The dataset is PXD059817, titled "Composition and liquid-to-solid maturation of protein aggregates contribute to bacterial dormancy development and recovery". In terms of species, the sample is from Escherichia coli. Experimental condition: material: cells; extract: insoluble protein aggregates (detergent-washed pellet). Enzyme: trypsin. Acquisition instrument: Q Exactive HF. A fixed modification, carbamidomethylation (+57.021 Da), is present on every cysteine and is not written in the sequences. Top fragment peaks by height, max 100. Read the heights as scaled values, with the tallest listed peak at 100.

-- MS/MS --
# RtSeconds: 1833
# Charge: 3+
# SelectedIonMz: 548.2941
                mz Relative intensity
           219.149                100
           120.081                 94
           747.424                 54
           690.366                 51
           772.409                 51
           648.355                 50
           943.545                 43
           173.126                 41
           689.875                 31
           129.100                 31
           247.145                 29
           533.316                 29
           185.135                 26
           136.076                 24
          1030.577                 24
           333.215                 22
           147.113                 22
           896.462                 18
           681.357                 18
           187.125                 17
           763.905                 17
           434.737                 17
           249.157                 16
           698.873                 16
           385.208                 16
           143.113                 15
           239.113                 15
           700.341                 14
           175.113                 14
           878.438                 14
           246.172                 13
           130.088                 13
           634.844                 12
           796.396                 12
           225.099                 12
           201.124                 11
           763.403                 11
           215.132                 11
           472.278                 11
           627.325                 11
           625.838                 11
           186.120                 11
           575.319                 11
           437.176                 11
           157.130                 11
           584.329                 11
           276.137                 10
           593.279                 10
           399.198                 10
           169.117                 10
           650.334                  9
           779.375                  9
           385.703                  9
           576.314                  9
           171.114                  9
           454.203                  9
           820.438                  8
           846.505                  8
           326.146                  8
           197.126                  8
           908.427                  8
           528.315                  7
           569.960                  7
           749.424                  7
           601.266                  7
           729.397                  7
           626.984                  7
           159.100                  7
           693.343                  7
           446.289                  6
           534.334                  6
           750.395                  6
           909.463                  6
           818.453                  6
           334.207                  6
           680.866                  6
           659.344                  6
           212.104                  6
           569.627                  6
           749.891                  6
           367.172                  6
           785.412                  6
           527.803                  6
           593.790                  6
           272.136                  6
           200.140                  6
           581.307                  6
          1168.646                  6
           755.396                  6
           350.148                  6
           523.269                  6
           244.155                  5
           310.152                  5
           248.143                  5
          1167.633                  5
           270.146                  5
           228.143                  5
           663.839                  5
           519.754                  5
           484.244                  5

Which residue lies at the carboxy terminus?
It is lysine (K).

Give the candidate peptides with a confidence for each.
VFQTHSPVVDSISVK
Estimated confidence: 90%

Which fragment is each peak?
120.08 [imm. F]; 130.09 [y1-NH3]; 147.11 [y1]; 201.12 [SI internal]; 219.15 [a2]; 225.10 [HS internal]; 239.11 [TH internal]; 247.15 [b2]; 276.14 [FQ internal]; 326.15 [THS internal]; 333.22 [y3]; 367.17 [QTH internal]; 399.20 [b7 2+]; 454.20 [QTHS internal]; 472.28 [y9 2+]; 575.32 [y11-H2O 2+]; 584.33 [y11 2+]; 625.84 [y12-H2O 2+]; 634.84 [y12 2+]; 648.36 [y6]; 689.88 [y13-H2O 2+]; 690.37 [y13-NH3 2+]; 698.87 [y13 2+]; 700.34 [b6]; 747.42 [y7]; 763.40 [y14-H2O 2+]; 763.91 [y14-NH3 2+]; 772.41 [y14 2+]; 779.38 [b7-H2O]; 846.51 [y8]; 896.46 [b8]; 943.55 [y9]; 1030.58 [y10]; 1167.63 [y11]; 1168.65 [y11 isotope]

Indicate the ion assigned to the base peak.
The peak at m/z 219.149 is assigned to a2, which represents the first 2 residues (VF), charge 1+, minus CO.

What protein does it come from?
Large ribosomal subunit protein bL19 (rplS, P0A7K8), residues 73 to 87.